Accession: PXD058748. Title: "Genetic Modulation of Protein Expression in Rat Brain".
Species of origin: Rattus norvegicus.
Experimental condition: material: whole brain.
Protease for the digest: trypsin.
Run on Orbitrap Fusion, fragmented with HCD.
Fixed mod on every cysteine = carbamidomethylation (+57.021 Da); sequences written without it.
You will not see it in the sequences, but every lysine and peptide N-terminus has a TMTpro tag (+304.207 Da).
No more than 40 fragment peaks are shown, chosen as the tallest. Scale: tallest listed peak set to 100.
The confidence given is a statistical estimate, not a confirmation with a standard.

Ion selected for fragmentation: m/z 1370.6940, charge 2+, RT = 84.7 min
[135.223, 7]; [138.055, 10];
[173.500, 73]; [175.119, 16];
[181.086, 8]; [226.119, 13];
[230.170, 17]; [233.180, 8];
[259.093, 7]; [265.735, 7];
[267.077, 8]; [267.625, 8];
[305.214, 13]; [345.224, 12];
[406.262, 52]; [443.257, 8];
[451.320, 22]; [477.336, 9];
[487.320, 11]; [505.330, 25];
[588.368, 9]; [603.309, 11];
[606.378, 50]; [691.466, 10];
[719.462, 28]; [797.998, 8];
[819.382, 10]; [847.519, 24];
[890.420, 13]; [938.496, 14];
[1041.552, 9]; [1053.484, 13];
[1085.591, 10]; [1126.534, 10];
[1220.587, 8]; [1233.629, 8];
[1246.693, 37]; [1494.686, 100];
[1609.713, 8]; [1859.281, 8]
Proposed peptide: TVTLQGNLDPCALYASEEEIGR
Confidence: almost certain
Other possibilities: none close
Modifications: only the fixed ones | Precursor mass error: +0.9 ppm | Bond coverage: 13 of 21 | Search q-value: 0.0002 | Stretches of unproven order: G6-L8, P10-L13, S16-E17, I20-G21
Labelled peaks:
175.119  y1
259.093  int EE
305.214  whole tag
345.224  y3
406.262  b1
477.336  a2
487.320  b2-H2O
505.330  b2
588.368  b3-H2O
603.309  y5
606.378  b3
691.466  a4
719.462  b4
819.382  y7
847.519  b5
890.420  y8
1053.484  y9
1220.587  y11-NH3
1246.693  b9
1494.686  y13
1609.713  y14